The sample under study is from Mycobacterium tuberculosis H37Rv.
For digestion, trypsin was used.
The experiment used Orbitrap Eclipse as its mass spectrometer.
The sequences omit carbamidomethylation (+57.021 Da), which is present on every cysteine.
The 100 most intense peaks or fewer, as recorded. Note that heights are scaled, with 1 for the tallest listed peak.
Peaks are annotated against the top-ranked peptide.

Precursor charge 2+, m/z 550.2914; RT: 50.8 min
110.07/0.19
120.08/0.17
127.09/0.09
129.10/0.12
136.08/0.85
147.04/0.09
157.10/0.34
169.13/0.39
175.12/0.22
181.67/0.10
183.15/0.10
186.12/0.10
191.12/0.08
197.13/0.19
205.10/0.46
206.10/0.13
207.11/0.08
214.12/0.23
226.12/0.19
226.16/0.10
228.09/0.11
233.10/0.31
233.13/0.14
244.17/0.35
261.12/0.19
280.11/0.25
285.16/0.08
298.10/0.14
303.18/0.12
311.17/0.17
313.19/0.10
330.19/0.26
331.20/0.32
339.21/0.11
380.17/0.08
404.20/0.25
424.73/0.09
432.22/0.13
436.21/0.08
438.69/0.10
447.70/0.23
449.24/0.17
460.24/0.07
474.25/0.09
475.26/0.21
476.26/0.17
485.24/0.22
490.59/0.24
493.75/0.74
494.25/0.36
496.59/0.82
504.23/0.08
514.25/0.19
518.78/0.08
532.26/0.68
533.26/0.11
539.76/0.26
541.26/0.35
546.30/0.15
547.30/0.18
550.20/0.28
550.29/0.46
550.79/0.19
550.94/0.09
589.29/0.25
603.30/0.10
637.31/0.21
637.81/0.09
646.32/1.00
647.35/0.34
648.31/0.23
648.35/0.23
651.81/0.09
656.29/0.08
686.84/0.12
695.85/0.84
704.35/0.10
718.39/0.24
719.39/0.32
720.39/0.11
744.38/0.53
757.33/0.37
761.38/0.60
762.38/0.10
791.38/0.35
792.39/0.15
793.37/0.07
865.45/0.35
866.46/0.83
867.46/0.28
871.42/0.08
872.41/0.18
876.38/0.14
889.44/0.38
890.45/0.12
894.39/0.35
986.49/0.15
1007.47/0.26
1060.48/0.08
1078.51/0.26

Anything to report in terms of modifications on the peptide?
No, nothing to report.

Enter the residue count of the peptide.
9 residues in total.

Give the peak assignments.
y1	175.12
y2	303.18
y3	432.22
y6	761.38
y7	889.44
y8	986.49
y8^2+	493.75
b3	339.21
y7-17	872.41
y8-17^2+	485.24
a2	183.15
precursor^2+	550.29
y8^2+ isotope	494.25
y6 isotope	762.38
y7 isotope	890.45

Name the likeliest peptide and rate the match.
LPQLTDEQR
P(correct): 99%